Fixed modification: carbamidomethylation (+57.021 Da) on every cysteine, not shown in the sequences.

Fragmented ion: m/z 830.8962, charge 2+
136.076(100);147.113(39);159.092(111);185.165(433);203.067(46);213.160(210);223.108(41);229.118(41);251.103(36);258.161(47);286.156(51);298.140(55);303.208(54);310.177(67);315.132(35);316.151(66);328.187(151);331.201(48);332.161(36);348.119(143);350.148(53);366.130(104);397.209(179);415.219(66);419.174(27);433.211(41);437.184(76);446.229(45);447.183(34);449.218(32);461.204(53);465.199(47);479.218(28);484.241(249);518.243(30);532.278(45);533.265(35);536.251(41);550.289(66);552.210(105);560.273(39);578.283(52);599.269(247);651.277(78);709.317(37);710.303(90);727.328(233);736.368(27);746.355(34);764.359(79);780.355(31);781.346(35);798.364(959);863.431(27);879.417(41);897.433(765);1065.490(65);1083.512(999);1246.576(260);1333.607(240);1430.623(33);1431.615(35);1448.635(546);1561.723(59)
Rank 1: VLN(+0.98)SYWVAQDSSYK, probability 0.99
Precursor error: -0.1 ppm
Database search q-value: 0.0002
Peak labels:
136.076  imm. Y
147.113  y1
159.092  imm. W
185.165  a2
203.067  int(N(+0.98)S)
213.160  b2
223.108  int(SY-CO)
229.118  int(LN(+0.98))
251.103  int(SY)
258.161  int(WV-CO)
286.156  int(WV)
298.140  int(LN(+0.98)S-H2O)
310.177  y2
315.132  int(AQD)
316.151  int(LN(+0.98)S)
328.187  b3
348.119  int(N(+0.98)SY-H2O)
350.148  int(YW)
366.130  int(N(+0.98)SY)
397.209  y3
415.219  b4
419.174  int(SYW-H2O)
437.184  int(SYW)
449.218  y8 2+
479.218  int(LN(+0.98)SY)
484.241  y4
536.251  int(SYWV)
550.289  a5
552.210  int(N(+0.98)SYW)
560.273  b5-H2O
578.283  b5
599.269  y5
709.317  y6-H2O
710.303  y6-NH3
727.328  y6
736.368  a6
746.355  b6-H2O
764.359  b6
780.355  y7-H2O
798.364  y7
863.431  b7
879.417  y8-H2O
897.433  y8
1083.512  y9
1246.576  y10
1333.607  y11
1430.623  y12-H2O
1431.615  y12-NH3
1448.635  y12
1561.723  y13

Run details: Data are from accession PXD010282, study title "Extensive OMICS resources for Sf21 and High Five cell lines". Organisms in this study: Spodoptera frugiperda and Trichoplusia ni. The sample: strain: High Five; material: cells; extract: tryptic peptides, high pH reversed-phase prefractionated; method: MaxQuant Andromeda peak list, HCD FTMS. Protease used: trypsin. Peaks come from MaxQuant's processed lists, in which most multiply charged fragments are given as 1+.